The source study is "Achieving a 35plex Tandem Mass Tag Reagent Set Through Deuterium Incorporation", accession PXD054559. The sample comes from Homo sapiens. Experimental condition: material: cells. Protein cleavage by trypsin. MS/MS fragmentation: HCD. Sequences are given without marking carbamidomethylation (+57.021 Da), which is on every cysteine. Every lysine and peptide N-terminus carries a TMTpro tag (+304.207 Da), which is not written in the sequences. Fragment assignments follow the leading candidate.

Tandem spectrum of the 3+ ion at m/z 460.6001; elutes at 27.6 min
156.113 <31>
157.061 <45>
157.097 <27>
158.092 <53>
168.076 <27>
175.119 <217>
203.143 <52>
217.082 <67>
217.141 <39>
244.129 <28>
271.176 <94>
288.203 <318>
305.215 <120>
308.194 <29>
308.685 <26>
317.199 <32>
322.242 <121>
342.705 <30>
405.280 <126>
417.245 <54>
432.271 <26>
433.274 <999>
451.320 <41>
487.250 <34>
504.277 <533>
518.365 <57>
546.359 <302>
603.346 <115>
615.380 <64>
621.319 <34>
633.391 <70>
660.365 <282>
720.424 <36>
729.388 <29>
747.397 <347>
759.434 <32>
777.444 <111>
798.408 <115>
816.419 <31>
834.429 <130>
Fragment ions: 157.097: internal GV; 158.092: y1-NH3; 175.119: y1; 217.082: internal SE; 244.129: y4-NH3²⁺; 271.176: y2-NH3; 288.203: y2; 305.215: intact tag; 405.280: a1; 417.245: y3; 433.274: b1; 487.250: y4-NH3; 504.277: y4; 518.365: a2; 546.359: b2; 603.346: y5; 615.380: b3-H2O; 633.391: b3; 660.365: y6; 720.424: b4; 729.388: y7-H2O; 747.397: y7; 759.434: b5-H2O; 777.444: b5; 816.419: y8-H2O; 834.429: y8
Candidate sequences:
1) QLSSGVSEIR (very high)
Elemental formula: C52[13C]7H103N15[15N]2O20
Monoisotopic mass: 1378.7741 Da
Precursor error: +3.2 ppm
Intensity explained: 87%
Bonds covered: 9 of 9
Protein's organism: Homo sapiens
Stretches of unproven order: none